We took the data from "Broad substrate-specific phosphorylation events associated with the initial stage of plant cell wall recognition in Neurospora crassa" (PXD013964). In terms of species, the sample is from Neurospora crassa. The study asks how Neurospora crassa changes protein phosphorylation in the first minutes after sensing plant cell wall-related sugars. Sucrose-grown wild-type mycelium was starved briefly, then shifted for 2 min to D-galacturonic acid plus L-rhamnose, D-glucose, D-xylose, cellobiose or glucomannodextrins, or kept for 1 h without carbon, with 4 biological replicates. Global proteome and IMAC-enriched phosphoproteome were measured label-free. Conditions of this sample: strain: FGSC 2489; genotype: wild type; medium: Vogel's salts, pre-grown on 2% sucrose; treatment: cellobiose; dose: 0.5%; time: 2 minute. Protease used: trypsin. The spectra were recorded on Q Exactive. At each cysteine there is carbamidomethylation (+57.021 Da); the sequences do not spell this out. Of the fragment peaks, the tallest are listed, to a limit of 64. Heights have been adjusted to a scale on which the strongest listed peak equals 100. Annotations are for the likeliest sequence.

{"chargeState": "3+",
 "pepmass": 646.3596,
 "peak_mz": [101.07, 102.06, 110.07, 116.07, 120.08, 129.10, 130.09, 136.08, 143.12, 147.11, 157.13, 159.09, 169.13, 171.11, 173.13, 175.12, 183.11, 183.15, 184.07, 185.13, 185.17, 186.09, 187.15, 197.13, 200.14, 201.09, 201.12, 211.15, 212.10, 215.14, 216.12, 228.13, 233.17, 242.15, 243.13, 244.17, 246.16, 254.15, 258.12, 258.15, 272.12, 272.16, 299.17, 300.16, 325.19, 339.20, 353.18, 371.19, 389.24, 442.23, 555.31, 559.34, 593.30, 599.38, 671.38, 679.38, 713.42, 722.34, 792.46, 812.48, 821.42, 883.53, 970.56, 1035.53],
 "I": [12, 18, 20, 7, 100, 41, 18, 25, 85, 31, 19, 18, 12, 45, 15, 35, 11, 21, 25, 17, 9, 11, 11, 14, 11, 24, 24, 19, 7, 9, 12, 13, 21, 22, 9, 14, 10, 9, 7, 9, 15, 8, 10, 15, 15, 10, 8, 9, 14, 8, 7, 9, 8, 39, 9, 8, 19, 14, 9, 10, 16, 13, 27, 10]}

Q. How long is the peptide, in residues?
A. Residues: 19.

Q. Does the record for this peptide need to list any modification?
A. None to report.

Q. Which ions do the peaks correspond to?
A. y1 at 147.11, y3 at 389.24, y5 at 599.38, y6 at 713.42, y7 at 812.48, y8 at 883.53, y9 at 970.56, b2 at 171.11, b3 at 242.15, b4 at 371.19, b5 at 442.23, b6 at 555.31, y1-H2O at 129.10, y1-NH3 at 130.09, y2-H2O at 258.15, b4-H2O at 353.18, a2 at 143.12, LSA-H2O internal at 254.15, AEA internal at 272.12, LSA internal at 272.16, LGQ internal at 299.17, NPI internal at 325.19, Q immonium at 101.07, E immonium at 102.06

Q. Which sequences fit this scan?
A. GLAEALGQNLSAVNPILEK - very high, 99%

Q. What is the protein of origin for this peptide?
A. eIF-2-alpha kinase activator GCN1 (NCU05803, Q7S5P0), residues 1177 to 1195.